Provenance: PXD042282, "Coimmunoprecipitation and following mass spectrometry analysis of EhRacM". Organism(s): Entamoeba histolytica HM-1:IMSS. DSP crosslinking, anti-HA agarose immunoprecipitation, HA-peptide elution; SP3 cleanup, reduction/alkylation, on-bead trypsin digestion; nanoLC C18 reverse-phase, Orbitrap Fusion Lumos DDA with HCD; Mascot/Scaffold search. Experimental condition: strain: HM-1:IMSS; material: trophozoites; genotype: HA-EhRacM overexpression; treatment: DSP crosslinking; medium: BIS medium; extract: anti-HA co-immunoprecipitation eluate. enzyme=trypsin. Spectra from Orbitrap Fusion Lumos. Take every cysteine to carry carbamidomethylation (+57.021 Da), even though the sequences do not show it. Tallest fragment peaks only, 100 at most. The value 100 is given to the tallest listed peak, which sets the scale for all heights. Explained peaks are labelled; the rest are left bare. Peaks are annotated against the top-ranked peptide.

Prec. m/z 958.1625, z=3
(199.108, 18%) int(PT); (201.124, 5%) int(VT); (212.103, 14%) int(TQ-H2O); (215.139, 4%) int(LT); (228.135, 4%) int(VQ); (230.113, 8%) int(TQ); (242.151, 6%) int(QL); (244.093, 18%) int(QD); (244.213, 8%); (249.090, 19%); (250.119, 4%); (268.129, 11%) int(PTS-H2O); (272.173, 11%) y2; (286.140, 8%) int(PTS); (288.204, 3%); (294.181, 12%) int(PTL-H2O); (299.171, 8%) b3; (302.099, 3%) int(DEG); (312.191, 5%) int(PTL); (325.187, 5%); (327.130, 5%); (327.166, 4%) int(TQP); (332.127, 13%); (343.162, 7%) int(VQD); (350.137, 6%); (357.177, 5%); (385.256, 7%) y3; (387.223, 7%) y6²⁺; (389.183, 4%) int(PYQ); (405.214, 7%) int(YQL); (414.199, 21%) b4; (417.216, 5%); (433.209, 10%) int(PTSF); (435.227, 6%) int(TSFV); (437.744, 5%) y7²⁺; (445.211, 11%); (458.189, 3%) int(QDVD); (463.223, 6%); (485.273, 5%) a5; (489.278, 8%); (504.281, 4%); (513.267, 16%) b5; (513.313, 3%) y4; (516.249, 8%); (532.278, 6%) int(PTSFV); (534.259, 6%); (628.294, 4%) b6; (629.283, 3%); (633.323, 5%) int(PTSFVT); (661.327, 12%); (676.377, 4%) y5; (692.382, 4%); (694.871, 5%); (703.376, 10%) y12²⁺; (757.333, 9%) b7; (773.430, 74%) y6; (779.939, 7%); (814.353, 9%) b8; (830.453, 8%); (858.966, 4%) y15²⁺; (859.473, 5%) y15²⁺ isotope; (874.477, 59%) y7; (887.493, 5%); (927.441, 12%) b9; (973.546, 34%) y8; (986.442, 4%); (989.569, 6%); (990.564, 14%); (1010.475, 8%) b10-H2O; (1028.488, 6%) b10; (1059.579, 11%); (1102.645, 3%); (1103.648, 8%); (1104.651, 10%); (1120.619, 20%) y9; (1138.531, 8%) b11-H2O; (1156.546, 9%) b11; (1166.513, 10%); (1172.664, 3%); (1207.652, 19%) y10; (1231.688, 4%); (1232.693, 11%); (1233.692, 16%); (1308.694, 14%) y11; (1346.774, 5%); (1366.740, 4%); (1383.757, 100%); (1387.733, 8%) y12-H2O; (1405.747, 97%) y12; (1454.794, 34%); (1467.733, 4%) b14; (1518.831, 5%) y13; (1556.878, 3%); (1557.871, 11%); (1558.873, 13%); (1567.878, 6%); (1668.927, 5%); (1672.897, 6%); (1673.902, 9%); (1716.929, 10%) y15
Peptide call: AVQDVDEGLTQPTLPTSFVTPYQLPR
Certainty: firm, 99%
Modifications: none; Formula: C129H202N32O42; Calculated monoisotopic mass: 2871.4654 Da; Protein: Peptidase C1A papain C-terminal domain-containing protein (EHI_093970, C4LYI8); Location: 61-86; Order not fixed by the main ion series: A1-Q3, P12-T13, P25-R26
Likely interfering peptide: M[Oxidation]TTIAPNLTALIGDSVGAR/2 at m/z 959.01, with 249.090 (b2); 350.137 (b3); 463.223 (b4); 489.278 (y5); 534.259 (b5); 661.327 (y7); 887.493 (y9); 1059.579 (y11); 1172.664 (y12); 1383.757 (y14); 1454.794 (y15); 1567.878 (y16); 1668.927 (y17)